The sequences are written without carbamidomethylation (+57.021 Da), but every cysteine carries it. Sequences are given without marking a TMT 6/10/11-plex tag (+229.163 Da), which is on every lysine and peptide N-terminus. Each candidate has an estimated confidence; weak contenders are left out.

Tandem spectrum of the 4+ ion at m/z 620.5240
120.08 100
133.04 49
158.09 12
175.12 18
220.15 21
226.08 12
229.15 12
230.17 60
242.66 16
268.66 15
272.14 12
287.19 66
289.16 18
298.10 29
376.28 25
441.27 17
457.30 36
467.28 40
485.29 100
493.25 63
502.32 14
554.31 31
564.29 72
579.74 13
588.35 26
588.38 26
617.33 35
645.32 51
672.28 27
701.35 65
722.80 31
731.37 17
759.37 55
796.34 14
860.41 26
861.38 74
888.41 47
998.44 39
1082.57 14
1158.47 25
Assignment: GPTCNEFTGQCHCHAGFGGR
ID confidence: 0.99
Runners-up: none found
PTMs: only the fixed ones | Explained intensity: 84% | Protein match: Laminin subunit beta-2 (Lamb2, Q61292) | Taxon: Mus musculus | Measured neutral mass: 2478.067 Da | Stretches of unproven order: P2-T3, G9-Q10, G16-F17
Identified fragments: y1 +R = 175.12; y3 +GG = 289.16; y5 +GF = 493.25; y6 +A = 564.29; y7 +H = 701.35; y8 +C = 861.38; y9 +H = 998.44; y10 +C = 1158.47; y10++ = 579.74; y12++ +GQ = 672.28; y13++ +T = 722.80; y14++ +F = 796.34; b1 +G = 287.19; b3 +PT = 485.29; b4 +C = 645.32; b5 +N = 759.37; b6 +E = 888.41; y1-NH3 = 158.09; y3-NH3 = 272.14; b3-H2O = 467.28; a3 = 457.30; a4 = 617.33; a5 = 731.37; a6 = 860.41; internal CH = 298.10; imm F = 120.08; imm C(cam) = 133.04; whole tag = 230.17

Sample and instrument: Organism of origin: Mus musculus. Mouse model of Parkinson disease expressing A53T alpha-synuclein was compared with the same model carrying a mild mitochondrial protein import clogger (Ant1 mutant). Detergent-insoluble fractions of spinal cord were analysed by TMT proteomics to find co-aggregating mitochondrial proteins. Sample conditions: material: spinal cord, Triton X-100 insoluble fraction; extract: 0.5% Triton X-100 insoluble fraction. The digest was prepared with trypsin. For these measurements the instrument was Orbitrap Fusion Lumos.